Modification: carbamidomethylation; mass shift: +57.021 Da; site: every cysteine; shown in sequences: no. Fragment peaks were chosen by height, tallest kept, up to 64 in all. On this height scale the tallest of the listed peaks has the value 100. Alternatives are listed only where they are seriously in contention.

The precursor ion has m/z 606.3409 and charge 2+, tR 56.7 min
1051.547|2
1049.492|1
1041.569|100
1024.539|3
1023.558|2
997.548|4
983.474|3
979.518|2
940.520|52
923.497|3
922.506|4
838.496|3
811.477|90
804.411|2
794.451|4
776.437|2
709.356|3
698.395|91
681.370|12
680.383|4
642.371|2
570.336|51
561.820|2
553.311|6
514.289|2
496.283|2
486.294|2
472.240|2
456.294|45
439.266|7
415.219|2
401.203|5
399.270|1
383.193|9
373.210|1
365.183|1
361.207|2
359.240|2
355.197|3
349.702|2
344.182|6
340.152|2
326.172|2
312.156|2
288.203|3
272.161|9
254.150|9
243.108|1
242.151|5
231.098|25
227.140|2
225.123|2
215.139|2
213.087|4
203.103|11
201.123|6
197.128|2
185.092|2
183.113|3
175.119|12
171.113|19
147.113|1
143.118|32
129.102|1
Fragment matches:
mz,ion
143.118,a2
171.113,b2
175.119,y1
183.113,int(VT-H2O)
201.123,int(VT)
203.103,int(TE-CO)
213.087,int(TE-H2O)
231.098,int(TE)
242.151,int(LQ)
243.108,int(QN)
254.150,b3-H2O
272.161,b3
288.203,y2
326.172,int(TEL-H2O)
344.182,int(TEL)
349.702,y6++
359.240,y3
373.210,a4
383.193,b4-H2O
401.203,b4
439.266,y4-NH3
456.294,y4
472.240,int(TELQ)
486.294,a5
514.289,b5
553.311,y5-NH3
561.820,y10-H2O++
570.336,y5
681.370,y6-NH3
698.395,y6
794.451,y7-NH3
811.477,y7
922.506,y8-H2O
923.497,y8-NH3
940.520,y8
1023.558,y9-H2O
1024.539,y9-NH3
1041.569,y9
Sequence: AVTELQNPALR
Match confidence: near certain
Mods: none; Theoretical neutral mass: 1210.6670 Da; Backbone bonds with an ion: 9 of 10; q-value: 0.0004; Source protein: Uncharacterized protein (g.22145, A0A1B6GCI3); Order taken from the database: A1-V2

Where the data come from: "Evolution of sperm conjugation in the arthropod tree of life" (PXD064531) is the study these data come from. The peptides come from proteins digested with trypsin. The instrument was Orbitrap Fusion Lumos.